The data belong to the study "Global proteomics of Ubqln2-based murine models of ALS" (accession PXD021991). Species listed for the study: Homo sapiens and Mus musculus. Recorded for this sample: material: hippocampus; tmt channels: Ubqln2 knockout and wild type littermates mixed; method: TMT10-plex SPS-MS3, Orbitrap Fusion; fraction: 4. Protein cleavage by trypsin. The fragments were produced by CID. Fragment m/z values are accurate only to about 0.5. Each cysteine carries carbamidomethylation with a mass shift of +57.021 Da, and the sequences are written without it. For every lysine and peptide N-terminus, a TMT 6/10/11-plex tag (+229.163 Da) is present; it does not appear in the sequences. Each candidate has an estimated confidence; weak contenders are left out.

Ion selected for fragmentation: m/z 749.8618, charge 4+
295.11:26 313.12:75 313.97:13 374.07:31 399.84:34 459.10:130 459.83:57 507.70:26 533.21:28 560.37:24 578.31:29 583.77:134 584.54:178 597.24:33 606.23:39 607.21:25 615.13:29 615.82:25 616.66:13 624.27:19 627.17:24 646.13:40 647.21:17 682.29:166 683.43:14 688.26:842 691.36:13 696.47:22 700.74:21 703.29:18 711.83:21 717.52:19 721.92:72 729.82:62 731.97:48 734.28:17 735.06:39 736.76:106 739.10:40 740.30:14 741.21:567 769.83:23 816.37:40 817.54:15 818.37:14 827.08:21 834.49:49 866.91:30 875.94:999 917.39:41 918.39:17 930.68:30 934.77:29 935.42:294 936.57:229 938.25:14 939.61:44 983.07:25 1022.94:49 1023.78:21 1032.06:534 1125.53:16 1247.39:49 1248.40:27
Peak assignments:
627.17: y3 +HNK
769.83: y10²⁺
583.77: y12³⁺ +PN
688.26: y15³⁺ +PSQ
533.21: b3 +TSD
646.13: b4 +L
935.42: b7 +TST
1247.39: b10 +PSQ
729.82: b12²⁺ +PN
682.29: y15-NH3³⁺ or y15-H2O³⁺
647.21: b4 isotope
1248.40: b10 isotope
Interpretation: TSDLTSTPSQPNFNTCTQCHNK
Confidence: firm
Modifications: only the fixed ones; Molecular formula: C118[13C]8H200N34[15N]2O44S2; Theoretical neutral mass: 2995.4170 Da; Error: +0.4 ppm; Bonds covered: 6 of 21; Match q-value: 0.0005; Neutral mass: 2995.418 Da; Order taken from the database: T1-D3, T5-T7, P8-Q10, P11-N12, F13-C19, H20-K22